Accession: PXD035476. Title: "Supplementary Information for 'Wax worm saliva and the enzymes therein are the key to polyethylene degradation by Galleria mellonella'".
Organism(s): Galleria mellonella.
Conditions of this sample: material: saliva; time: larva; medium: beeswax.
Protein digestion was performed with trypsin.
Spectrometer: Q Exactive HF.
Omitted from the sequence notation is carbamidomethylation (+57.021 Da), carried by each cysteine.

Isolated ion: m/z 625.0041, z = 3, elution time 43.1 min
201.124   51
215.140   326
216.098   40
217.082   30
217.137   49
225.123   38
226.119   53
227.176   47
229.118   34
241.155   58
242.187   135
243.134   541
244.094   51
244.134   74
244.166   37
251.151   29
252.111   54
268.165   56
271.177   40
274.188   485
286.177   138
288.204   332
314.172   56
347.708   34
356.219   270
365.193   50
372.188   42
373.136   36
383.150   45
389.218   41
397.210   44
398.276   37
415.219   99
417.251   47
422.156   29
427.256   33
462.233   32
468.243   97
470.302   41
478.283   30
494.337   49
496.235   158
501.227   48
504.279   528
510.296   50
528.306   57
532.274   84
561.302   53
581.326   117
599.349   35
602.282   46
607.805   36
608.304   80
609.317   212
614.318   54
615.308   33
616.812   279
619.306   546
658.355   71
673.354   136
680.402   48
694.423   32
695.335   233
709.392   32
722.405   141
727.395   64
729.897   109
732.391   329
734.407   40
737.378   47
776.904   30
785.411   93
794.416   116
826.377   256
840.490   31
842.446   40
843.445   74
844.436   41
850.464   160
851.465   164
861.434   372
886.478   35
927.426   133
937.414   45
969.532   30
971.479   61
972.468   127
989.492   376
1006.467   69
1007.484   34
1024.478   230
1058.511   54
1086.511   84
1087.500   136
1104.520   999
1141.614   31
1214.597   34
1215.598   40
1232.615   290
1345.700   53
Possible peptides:
1) TALELLKN(+0.98)QELDSEIR (prob. 0.98)
Formula: C80H137N21O30 | Monoisotopic mass: 1871.9840 Da | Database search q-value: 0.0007 | Order not fixed by the main ion series: A2-L3, I15-R16
Annotated peaks: 201.12: int(LD-CO), 215.14: int(LE-CO), 216.10: int(N(+0.98)Q-CO), 217.08: int(SE), 225.12: int(LE-H2O), 227.18: int(LL), 229.12: int(LD), 242.19: int(LK), 243.13: int(LE), 244.09: int(N(+0.98)Q), 268.17: b3-H2O, 271.18: y2-NH3, 286.18: b3, 288.20: y2, 314.17: int(ALE), 356.22: int(LEL), 372.19: int(KN(+0.98)Q), 373.14: int(N(+0.98)QE), 397.21: b4-H2O, 415.22: b4, 417.25: y3, 427.26: int(ALEL), 470.30: int(LLKN(+0.98)), 504.28: y4, 510.30: b5-H2O, 528.31: b5, 602.28: y5-NH3, 607.81: y10-H2O^2, 608.30: y10-NH3^2, 616.81: y10^2, 619.31: y5, 673.35: y11^2, 729.90: y12^2, 732.39: y6, 785.41: y13-H2O^2, 794.42: y13^2, 842.45: y14-NH3^2, 861.43: y7, 886.48: y15^2, 971.48: y8-H2O, 972.47: y8-NH3, 989.49: y8, 1086.51: y9-H2O, 1087.50: y9-NH3, 1104.52: y9, 1141.61: b10, 1214.60: y10-H2O, 1215.60: y10-NH3, 1232.62: y10, 1345.70: y11